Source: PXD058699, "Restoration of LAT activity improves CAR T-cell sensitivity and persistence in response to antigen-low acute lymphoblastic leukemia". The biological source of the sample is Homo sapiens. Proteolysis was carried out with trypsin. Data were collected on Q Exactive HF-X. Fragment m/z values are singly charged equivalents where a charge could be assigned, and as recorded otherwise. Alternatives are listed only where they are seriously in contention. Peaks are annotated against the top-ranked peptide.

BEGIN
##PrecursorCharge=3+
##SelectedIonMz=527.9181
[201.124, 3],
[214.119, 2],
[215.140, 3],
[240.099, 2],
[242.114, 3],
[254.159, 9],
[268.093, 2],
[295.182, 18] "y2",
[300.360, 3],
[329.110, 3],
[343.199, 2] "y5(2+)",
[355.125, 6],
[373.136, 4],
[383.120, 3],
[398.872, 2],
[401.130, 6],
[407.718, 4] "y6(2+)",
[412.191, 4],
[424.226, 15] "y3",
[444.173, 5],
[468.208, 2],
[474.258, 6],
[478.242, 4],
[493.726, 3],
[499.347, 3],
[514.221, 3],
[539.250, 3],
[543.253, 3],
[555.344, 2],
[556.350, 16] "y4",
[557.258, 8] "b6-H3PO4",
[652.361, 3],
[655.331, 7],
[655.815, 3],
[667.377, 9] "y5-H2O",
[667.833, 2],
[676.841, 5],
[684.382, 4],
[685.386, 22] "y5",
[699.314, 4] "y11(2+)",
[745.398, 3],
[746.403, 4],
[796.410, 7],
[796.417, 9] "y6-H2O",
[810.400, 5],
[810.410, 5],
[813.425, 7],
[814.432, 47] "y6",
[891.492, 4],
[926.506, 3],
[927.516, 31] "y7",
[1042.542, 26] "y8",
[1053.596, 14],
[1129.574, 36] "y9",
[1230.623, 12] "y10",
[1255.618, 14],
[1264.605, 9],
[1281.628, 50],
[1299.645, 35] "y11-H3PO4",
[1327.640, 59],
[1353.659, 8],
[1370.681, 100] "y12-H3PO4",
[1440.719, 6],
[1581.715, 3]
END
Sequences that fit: {"LAS(ph)TSDIEEK(+4)ENR(+6)": "95%"}
Modified residues: phosphorylation on S3, a SILAC label on K10 and a heavy SILAC label on R13
Formula: C54[13C]6H99[2H]4N18O29P
Precursor mass error: -0.2 ppm
Share of listed intensity explained: 56%
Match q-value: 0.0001
Organism: Homo sapiens
Measured neutral mass: 1580.732 Da